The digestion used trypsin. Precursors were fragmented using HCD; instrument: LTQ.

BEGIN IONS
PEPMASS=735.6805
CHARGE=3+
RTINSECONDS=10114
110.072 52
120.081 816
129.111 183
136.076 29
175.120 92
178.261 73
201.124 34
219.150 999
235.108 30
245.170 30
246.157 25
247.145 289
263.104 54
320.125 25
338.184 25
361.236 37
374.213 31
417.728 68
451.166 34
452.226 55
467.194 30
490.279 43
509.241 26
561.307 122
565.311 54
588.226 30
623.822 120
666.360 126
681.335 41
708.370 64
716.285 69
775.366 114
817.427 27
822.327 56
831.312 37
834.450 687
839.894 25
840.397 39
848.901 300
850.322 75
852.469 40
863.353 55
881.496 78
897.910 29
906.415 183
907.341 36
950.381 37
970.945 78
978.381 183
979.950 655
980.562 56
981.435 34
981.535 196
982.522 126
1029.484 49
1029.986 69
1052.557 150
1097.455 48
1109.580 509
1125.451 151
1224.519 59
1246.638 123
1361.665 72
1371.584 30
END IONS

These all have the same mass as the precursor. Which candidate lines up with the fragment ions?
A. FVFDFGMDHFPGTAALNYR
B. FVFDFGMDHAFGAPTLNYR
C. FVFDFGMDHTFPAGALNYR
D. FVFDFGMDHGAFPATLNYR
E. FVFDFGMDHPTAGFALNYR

D

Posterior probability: 0.99
Peak labels: 110.072 = imm. H, 120.081 = imm. F, 136.076 = imm. Y, 175.120 = y(1), 219.150 = a(2), 235.108 = int(FD-CO), 247.145 = b(2), 263.104 = int(FD), 320.125 = int(DFG), 338.184 = y(2), 417.728 = y(7)++, 451.166 = int(DFGM), 452.226 = y(3), 467.194 = int(FDFG), 509.241 = b(4), 565.311 = y(4), 623.822 = y(11)++, 666.360 = y(5), 681.335 = y(12)++, 775.366 = y(14)++, 817.427 = y(7)-NH3, 834.450 = y(7), 839.894 = y(15)-H2O++, 840.397 = y(15)-H2O++ isotope, 848.901 = y(15)++, 897.910 = y(16)-NH3++, 906.415 = y(16)++, 970.945 = y(17)-H2O++, 979.950 = y(17)++, 1029.484 = y(18)++, 1029.986 = y(18)++ isotope, 1052.557 = y(9), 1109.580 = y(10), 1224.519 = b(11), 1246.638 = y(11), 1361.665 = y(12), 1371.584 = b(12)